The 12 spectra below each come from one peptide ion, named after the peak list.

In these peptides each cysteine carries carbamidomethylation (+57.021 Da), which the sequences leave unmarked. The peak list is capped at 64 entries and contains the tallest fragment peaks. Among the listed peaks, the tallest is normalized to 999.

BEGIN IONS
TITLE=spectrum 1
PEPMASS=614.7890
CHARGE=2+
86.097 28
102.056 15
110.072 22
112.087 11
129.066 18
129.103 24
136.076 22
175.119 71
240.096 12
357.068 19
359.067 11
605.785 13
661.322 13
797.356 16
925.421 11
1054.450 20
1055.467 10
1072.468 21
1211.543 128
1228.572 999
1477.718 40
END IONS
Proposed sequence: RGGFESYQER, probable
Modified residues: none
Mass error: +0.2 ppm
Annotation: y1 at 175.119; y9 at 1072.468; b7 at 797.356; b8 at 925.421; b9 at 1054.450; precursor-H2O²⁺ at 605.785; precursor at 1228.572; E immonium at 102.056; R-NH3 immonium at 112.087; Y immonium at 136.076

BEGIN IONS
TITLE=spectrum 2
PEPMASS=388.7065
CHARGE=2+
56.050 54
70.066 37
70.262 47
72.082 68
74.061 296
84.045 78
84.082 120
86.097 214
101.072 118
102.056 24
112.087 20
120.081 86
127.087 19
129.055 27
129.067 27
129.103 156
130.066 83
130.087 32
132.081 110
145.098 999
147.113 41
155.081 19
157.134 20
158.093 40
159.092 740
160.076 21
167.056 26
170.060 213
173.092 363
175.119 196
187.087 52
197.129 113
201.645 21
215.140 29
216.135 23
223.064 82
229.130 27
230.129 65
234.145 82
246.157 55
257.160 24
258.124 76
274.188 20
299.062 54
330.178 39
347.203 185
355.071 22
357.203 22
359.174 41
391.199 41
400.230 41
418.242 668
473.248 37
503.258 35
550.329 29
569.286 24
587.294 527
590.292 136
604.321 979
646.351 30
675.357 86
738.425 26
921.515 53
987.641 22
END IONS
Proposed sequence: TAWATAR, secure
Modified residues: none
Mass error: +1.0 ppm
Annotation: y1 at 175.119; y2 at 246.157; y3 at 347.203; y4 at 418.242; y5 at 604.321; y6 at 675.357; b2 at 173.092; b3 at 359.174; y1-NH3 at 158.093; y2-NH3 at 229.130; y3-NH3 at 330.178; y4-H2O at 400.230; y5-NH3 at 587.294; b2-H2O at 155.081; a1 at 74.061; a2 at 145.098; int AW-CO at 230.129; int AW at 258.124; R-NH3 immonium at 112.087; W immonium at 159.092

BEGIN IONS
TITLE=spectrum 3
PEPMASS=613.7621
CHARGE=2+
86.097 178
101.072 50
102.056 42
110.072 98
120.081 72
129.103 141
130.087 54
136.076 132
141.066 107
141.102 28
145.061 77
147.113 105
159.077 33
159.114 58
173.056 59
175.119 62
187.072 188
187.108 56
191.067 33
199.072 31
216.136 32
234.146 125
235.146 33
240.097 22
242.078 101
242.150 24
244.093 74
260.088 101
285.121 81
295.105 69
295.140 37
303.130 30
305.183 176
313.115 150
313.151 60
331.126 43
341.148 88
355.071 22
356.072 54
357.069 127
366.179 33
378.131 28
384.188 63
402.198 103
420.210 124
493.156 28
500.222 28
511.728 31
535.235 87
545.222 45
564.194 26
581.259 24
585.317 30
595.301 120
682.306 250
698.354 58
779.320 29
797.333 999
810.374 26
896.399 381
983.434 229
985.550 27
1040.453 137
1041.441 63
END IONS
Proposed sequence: ADGSVDFDDASK, secure
Modified residues: none
Mass error: -0.2 ppm
Protein: Phosphoenolpyruvate carboxykinase (ATP) (pckA, A0A7H8UF46)
Organism: Enterobacter cloacae
Annotation: y1 at 147.113; y2 at 234.146; y3 at 305.183; y4 at 420.210; y5 at 535.235; y6 at 682.306; y7 at 797.333; y8 at 896.399; y9 at 983.434; y10 at 1040.453; b2 at 187.072; b3 at 244.093; b4 at 331.126; b6 at 545.222; y1-H2O at 129.103; y1-NH3 at 130.087; y2-H2O at 216.136; y4-H2O at 402.198; y7-H2O at 779.320; y10-H2O²⁺ at 511.728; b4-H2O at 313.115; a2 at 159.077; a4 at 303.130; int GS at 145.061; int SV-CO at 159.114; int DG at 173.056; int SV at 187.108; int DGS-H2O at 242.078; int DGS at 260.088; int DFD at 378.131; int DFDD at 493.156; F immonium at 120.081

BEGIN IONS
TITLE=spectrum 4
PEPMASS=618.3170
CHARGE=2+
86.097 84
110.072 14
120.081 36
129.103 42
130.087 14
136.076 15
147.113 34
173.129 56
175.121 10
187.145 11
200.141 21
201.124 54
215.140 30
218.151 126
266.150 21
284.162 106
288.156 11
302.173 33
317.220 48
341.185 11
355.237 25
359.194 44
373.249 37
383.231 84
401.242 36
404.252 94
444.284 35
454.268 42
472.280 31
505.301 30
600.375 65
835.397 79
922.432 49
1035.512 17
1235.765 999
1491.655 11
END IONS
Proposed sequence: SLISPNGEQYK, probable
Modified residues: none
Mass error: +0.1 ppm
Protein: Aerobic respiration control protein ArcA (arcA, A0A7H8UA46)
Organism: Enterobacter cloacae
Annotation: y1 at 147.113; y7 at 835.397; y8 at 922.432; y9 at 1035.512; b2 at 201.124; b4 at 401.242; y1-H2O at 129.103; y1-NH3 at 130.087; b4-H2O at 383.231; a2 at 173.129; a4 at 373.249; L/I immonium at 86.097; Y immonium at 136.076

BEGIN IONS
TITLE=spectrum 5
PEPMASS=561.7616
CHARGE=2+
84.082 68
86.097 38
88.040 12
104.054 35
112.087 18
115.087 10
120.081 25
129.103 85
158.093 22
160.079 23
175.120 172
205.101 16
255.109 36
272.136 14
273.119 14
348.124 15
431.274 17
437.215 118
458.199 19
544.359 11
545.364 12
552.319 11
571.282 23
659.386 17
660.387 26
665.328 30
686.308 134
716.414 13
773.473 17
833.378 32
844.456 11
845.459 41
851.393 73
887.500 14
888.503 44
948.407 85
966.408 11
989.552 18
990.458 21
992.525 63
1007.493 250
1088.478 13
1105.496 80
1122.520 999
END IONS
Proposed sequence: DRGEIDFDR, secure
Modified residues: none
Mass error: -1.3 ppm
Annotation: y1 at 175.120; y3 at 437.215; y5 at 665.328; y7 at 851.393; y8 at 1007.493; b2 at 272.136; b4 at 458.199; b5 at 571.282; b6 at 686.308; b7 at 833.378; b8 at 948.407; y1-NH3 at 158.093; y2-NH3 at 273.119; y8-NH3 at 990.458; b2-NH3 at 255.109; a1 at 88.040; precursor at 1122.520; L/I immonium at 86.097; R-NH3 immonium at 112.087; F immonium at 120.081

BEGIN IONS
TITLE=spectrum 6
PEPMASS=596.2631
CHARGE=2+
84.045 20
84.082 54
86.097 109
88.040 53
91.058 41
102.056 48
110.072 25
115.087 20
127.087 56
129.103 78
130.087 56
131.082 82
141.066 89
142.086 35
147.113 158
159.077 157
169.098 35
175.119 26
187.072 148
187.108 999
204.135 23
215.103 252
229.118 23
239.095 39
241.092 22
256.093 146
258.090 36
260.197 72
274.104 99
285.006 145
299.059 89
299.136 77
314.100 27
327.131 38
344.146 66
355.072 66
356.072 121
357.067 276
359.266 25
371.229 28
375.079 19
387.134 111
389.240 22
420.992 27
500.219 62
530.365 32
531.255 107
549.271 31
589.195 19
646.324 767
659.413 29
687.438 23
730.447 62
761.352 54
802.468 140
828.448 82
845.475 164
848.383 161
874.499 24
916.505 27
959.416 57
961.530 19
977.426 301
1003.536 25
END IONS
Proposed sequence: DVESDPCEIK, secure
Modified residues: only the fixed ones
Mass error: -0.7 ppm
Annotation: y1 at 147.113; y2 at 260.197; y3 at 389.240; y4 at 549.271; y5 at 646.324; y6 at 761.352; y7 at 848.383; y8 at 977.426; b2 at 215.103; b3 at 344.146; y1-H2O at 129.103; y1-NH3 at 130.087; y3-H2O at 371.229; y4-H2O at 531.255; y8-H2O at 959.416; a1 at 88.040; a2 at 187.108; int VE at 229.118; int PC at 258.090; int PCE at 387.134; int PCEI at 500.219; E-H2O immonium at 84.045; K-NH3 immonium at 84.082; L/I immonium at 86.097; E immonium at 102.056

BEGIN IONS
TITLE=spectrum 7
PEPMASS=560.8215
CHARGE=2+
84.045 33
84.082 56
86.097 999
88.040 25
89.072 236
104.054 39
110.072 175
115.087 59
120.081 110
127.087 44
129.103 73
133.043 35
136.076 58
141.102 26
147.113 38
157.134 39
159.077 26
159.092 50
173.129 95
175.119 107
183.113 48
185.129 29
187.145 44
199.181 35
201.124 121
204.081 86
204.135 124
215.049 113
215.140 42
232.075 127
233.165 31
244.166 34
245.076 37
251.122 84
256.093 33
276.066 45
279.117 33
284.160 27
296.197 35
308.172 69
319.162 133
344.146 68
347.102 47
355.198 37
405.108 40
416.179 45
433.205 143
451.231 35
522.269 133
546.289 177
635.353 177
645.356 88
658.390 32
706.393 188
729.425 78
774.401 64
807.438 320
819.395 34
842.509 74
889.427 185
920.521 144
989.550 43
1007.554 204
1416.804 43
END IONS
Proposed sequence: ISLTAIAFER, secure
Modified residues: none
Mass error: -0.3 ppm
Annotation: y1 at 175.119; y3 at 451.231; y4 at 522.269; y5 at 635.353; y6 at 706.393; y7 at 807.438; y8 at 920.521; y9 at 1007.554; b2 at 201.124; y9-H2O at 989.550; b2-H2O at 183.113; b3-H2O at 296.197; a2 at 173.129; int AI-CO at 157.134; int AI at 185.129; int LT-CO at 187.145; int LT at 215.140; E-H2O immonium at 84.045; L/I immonium at 86.097; F immonium at 120.081

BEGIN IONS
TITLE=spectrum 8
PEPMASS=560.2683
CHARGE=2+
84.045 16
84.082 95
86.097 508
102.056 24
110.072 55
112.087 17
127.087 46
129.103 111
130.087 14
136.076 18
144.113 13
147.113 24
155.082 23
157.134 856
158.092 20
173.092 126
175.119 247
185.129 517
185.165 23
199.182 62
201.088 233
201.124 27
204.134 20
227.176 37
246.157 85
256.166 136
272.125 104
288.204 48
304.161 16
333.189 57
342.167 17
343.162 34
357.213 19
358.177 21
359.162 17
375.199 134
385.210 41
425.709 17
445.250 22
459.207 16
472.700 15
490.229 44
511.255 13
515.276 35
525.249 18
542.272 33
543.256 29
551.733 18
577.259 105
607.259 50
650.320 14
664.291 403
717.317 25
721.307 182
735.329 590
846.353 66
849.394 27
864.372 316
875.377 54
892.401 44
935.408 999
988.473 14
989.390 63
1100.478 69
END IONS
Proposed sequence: AIAEASSDAER, secure
Modified residues: none
Mass error: +1.5 ppm
Annotation: y1 at 175.119; y2 at 304.161; y3 at 375.199; y4 at 490.229; y5 at 577.259; y6 at 664.291; y7 at 735.329; y8 at 864.372; y9 at 935.408; b2 at 185.129; b3 at 256.166; b4 at 385.210; y1-NH3 at 158.092; y3-NH3 at 358.177; y7-H2O at 717.317; y7-H2O²⁺ at 359.162; y8-H2O at 846.353; y9-H2O²⁺ at 459.207; a2 at 157.134; a4 at 357.213; int AE-CO at 173.092; int AE at 201.088; int AEA at 272.125; E-H2O immonium at 84.045; L/I immonium at 86.097; E immonium at 102.056; R-NH3 immonium at 112.087

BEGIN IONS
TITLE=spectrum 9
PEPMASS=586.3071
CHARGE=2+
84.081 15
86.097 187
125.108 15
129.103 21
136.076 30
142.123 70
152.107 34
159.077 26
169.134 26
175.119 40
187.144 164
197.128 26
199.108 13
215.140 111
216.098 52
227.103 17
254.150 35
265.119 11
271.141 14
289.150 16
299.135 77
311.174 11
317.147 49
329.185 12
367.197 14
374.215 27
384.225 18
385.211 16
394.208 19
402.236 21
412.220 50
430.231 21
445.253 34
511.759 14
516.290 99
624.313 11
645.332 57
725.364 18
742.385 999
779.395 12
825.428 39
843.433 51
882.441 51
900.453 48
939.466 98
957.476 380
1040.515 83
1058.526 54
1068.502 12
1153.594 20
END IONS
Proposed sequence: LTGGTPEAAAQR, secure
Modified residues: none
Mass error: +0.3 ppm
Annotation: y1 at 175.119; y3 at 374.215; y4 at 445.253; y5 at 516.290; y6 at 645.332; y7 at 742.385; y8 at 843.433; y9 at 900.453; y10 at 957.476; y11 at 1058.526; b2 at 215.140; b4 at 329.185; b5 at 430.231; y7-NH3 at 725.364; y8-H2O at 825.428; y9-H2O at 882.441; y10-H2O at 939.466; y11-H2O at 1040.515; b2-H2O at 197.128; b3-H2O at 254.150; b4-H2O at 311.174; b5-H2O at 412.220; a2 at 187.144; a5 at 402.236; int TG at 159.077; int TP at 199.108; int TGG at 216.098; int PE at 227.103; int AAQ at 271.141; int TGGT at 317.147; L/I immonium at 86.097

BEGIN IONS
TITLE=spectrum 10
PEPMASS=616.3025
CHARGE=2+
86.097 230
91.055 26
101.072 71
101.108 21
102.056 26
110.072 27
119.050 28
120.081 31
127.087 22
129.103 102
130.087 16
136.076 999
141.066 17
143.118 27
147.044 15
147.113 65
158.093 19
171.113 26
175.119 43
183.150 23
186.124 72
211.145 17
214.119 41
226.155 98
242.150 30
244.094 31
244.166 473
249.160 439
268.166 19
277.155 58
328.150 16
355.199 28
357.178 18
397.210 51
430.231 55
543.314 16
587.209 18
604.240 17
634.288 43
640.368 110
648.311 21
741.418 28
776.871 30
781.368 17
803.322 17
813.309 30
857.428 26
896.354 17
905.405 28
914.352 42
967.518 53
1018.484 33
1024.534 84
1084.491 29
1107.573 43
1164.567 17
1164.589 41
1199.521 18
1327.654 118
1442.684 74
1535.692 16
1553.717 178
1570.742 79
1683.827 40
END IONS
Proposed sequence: NVIGDVPMSDGK, probable
Modified residues: none
Mass error: -0.8 ppm
Annotation: y1 at 147.113; y6 at 634.288; y9 at 905.405; y10 at 1018.484; b2 at 214.119; y1-H2O at 129.103; y1-NH3 at 130.087; a2 at 186.124; L/I immonium at 86.097; K immonium at 101.108

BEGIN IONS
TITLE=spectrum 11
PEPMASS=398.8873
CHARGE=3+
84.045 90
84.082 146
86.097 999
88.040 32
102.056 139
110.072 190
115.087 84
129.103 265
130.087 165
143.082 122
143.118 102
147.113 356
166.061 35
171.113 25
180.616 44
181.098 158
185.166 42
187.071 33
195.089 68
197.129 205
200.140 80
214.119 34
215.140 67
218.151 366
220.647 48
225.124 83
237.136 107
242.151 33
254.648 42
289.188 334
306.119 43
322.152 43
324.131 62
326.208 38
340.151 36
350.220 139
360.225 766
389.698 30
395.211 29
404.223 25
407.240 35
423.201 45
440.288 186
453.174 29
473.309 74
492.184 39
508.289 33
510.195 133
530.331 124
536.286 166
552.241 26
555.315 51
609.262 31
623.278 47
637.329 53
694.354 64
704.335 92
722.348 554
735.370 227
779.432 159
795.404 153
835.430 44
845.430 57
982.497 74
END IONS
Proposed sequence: LVHGEEGLAAAK, secure
Modified residues: none
Mass error: -0.3 ppm
Protein: Tyrosine--tRNA ligase (tyrS, A0AB37VG51)
Organism: Enterobacter cloacae
Annotation: y1 at 147.113; y2 at 218.151; y3 at 289.188; y4 at 360.225; y4²⁺ at 180.616; y5 at 473.309; y6 at 530.331; y9 at 845.430; y10 at 982.497; b3 at 350.220; b4 at 407.240; b5 at 536.286; b7 at 722.348; b8 at 835.430; y1-H2O at 129.103; y1-NH3 at 130.087; y2-H2O at 200.140; b7-H2O at 704.335; a2 at 185.166; a5 at 508.289; a7 at 694.354; int AA-CO at 115.087; int AA at 143.082; int GL-CO at 143.118; int GL at 171.113; int GE at 187.071; int HG at 195.089; int AAA at 214.119; int VH at 237.136; int GLA at 242.151; int HGE-H2O at 306.119; int HGE at 324.131; int VHGE at 423.201; int HGEE at 453.174; E-H2O immonium at 84.045; K-NH3 immonium at 84.082; L/I immonium at 86.097; E immonium at 102.056; H immonium at 110.072

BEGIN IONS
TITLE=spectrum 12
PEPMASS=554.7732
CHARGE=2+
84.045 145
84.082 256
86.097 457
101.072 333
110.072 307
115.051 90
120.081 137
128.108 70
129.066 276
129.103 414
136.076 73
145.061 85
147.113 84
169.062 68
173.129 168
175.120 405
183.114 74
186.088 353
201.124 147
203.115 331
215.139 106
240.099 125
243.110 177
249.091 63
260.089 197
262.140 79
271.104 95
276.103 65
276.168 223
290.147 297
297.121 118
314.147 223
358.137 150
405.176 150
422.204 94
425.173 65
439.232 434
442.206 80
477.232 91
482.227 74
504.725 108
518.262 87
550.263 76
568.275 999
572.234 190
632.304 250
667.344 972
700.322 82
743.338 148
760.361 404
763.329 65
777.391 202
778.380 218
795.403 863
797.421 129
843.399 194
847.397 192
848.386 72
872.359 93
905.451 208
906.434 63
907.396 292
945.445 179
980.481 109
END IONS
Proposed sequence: AGGQQVEYTR, secure
Modified residues: none
Mass error: +0.9 ppm
Annotation: y1 at 175.120; y2 at 276.168; y3 at 439.232; y4 at 568.275; y5 at 667.344; y6 at 795.403; y8 at 980.481; b2 at 129.066; b3 at 186.088; b4 at 314.147; b5 at 442.206; y3-NH3 at 422.204; y4-H2O at 550.263; y6-H2O at 777.391; y6-NH3 at 778.380; y7-H2O at 905.451; y7-NH3 at 906.434; b4-NH3 at 297.121; a2 at 101.072; int GG at 115.051; int GGQ at 243.110; E-H2O immonium at 84.045; Y immonium at 136.076

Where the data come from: Derived from Enterobacter cloacae. Digestion enzyme: trypsin. These spectra were measured on Q Exactive Plus. Peaks come from MaxQuant's processed lists, in which most multiply charged fragments are given as 1+.